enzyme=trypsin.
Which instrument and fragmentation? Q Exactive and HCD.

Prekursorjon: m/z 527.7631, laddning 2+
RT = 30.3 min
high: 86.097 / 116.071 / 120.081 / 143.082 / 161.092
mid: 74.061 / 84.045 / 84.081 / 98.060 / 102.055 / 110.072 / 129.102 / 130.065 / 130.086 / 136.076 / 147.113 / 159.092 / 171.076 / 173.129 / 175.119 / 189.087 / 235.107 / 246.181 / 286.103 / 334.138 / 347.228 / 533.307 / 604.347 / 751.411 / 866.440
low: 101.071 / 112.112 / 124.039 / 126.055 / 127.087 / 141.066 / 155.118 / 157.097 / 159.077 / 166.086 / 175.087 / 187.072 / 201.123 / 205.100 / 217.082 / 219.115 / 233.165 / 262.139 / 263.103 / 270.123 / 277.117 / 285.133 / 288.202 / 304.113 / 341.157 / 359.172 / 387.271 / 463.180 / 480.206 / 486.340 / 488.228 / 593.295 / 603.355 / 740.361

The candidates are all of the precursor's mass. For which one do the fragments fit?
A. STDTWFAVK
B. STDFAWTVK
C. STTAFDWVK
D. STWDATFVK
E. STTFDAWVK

Option B, STDFAWTVK.

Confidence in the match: very high, 99%
Explained peaks: 74.061 (Imm-T); 84.081 (Imm-K-NH3); 120.081 (Imm-F); 129.102 (y1-H2O); 130.086 (y1-NH3); 147.113 (y1); 159.092 (Imm-W); 161.092 (a2); 171.076 (b2-H2O); 189.087 (b2); 246.181 (y2); 286.103 (b3-H2O); 304.113 (b3); 334.138 (int(DFA)); 347.228 (y3); 359.172 (int(AWT)); 533.307 (y4); 604.347 (y5); 751.411 (y6); 866.440 (y7)